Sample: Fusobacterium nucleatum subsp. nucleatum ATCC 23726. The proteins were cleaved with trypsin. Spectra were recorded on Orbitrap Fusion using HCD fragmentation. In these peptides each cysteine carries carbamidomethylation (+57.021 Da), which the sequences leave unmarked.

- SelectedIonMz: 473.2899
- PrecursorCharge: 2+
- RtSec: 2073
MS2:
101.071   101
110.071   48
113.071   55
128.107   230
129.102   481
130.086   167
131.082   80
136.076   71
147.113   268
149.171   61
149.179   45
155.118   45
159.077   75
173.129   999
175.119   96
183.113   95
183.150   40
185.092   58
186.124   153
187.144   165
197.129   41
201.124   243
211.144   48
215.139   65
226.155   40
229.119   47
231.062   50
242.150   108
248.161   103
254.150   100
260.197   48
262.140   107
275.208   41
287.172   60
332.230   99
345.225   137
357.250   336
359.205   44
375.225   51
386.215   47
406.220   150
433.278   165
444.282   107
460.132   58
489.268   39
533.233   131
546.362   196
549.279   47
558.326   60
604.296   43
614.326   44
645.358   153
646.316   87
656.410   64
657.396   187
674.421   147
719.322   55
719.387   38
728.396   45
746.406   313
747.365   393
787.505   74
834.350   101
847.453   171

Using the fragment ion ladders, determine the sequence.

A precursor at m/z 473.2899 with charge 2+ means a neutral mass of 944.565 Da.

y-ion series, C-terminus onward, starting at 19.018 (water plus a proton):
y1 147.113: +128.095 = K
y2 275.208: +128.095 = K
y3 332.230: +57.022 = G
y4 433.278: +101.048 = T
y5 546.362: +113.084 = L/I
y6 674.421: +128.059 = Q
y7 787.505: +113.084 = L/I
Gap between the last y ion and the whole peptide (MH+): 158.07 = a gap (could be A + S, or G + T, in either order)

Partial sequence: (158.07 Da)LQLTGKK. L stands for leucine or isoleucine, which have the same mass.

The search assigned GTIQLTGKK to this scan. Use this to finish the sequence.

The gap of 158.07 is GT, calculated 158.069.
Peptide mass: 944.565 Da (calculated).

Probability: 0.99
Interpreted peaks: 129.102 [y1-18]; 147.113 [y1]; 546.362 [y5]; 657.396 [y6-17]; 130.086 [y1-17]; 433.278 [y4]; 674.421 [y6]; 101.071 [imm Q]; 254.150 [b3-18]; 332.230 [y3]; 131.082 [a2]; 159.077 [b2]; 787.505 [y7]; 656.410 [y6-18]; 287.172 [int TGK]; 275.208 [y2]